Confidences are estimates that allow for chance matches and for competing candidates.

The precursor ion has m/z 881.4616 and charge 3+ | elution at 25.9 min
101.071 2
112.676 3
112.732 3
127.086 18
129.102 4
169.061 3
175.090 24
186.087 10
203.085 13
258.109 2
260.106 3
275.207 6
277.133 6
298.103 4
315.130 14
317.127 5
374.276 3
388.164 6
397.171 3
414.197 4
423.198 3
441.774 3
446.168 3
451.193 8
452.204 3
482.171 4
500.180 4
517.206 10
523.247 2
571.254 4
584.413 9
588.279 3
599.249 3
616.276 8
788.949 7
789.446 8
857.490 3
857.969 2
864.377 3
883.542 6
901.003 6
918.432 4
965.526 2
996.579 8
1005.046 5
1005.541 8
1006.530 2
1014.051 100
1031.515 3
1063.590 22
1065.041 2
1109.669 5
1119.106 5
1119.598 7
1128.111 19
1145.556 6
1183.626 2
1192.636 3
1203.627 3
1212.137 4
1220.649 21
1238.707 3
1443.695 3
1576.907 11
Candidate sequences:
1) AMGQEVPESHPQLELNPSNPLVKK (near certain, 99%)
PTMs: none; Calculated monoisotopic mass: 2641.3534 Da; Error: +3.6 ppm; Matched intensity: 81%; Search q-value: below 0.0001; Source protein: Chaperone protein HtpG (htpG, B2UP42); Observed mass: 2641.363 Da; Order not shown by the fragments: A1-M2, P11-L13, P17-N19, P20-L21
Explained peaks:
| m/z | ion |
|---|---|
| 101.071 | Q immonium |
| 129.102 | y1-H2O |
| 175.090 | a2 |
| 186.087 | internal GQ |
| 203.085 | b2 |
| 258.109 | internal QE |
| 260.106 | b3 |
| 275.207 | y2 |
| 315.130 | internal GQE |
| 317.127 | internal MGQ |
| 374.276 | y3 |
| 388.164 | b4 |
| 414.197 | internal GQEV |
| 441.774 | y8++ |
| 446.168 | internal MGQE |
| 451.193 | internal PESH |
| 500.180 | b5-NH3 |
| 517.206 | b5 |
| 584.413 | y5 |
| 588.279 | a6 |
| 599.249 | b6-NH3 |
| 616.276 | b6 |
| 788.949 | y14++ |
| 789.446 | y14++ M+1 |
| 857.490 | y15++ |
| 901.003 | y16++ |
| 965.526 | y17++ |
| 996.579 | y9 |
| 1005.046 | y18-H2O++ |
| 1005.541 | y18-NH3++ |
| 1014.051 | y18++ |
| 1063.590 | y19++ |
| 1109.669 | y10 |
| 1119.106 | y20-H2O++ |
| 1119.598 | y20-NH3++ |
| 1128.111 | y20++ |
| 1183.626 | y21-NH3++ |
| 1212.137 | y22-NH3++ |
| 1220.649 | y22++ |
| 1238.707 | y11 |
| 1576.907 | y14 |

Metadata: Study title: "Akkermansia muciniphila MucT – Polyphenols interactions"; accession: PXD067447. Biological source: Akkermansia muciniphila ATCC BAA-835. Conditions of this sample: strain: MucT (ATCC BAA-835); material: cells; medium: basal medium; treatment: vehicle control; time: 12 h. Protein digestion was performed with trypsin. Run on Orbitrap Exploris 480, fragmented with HCD.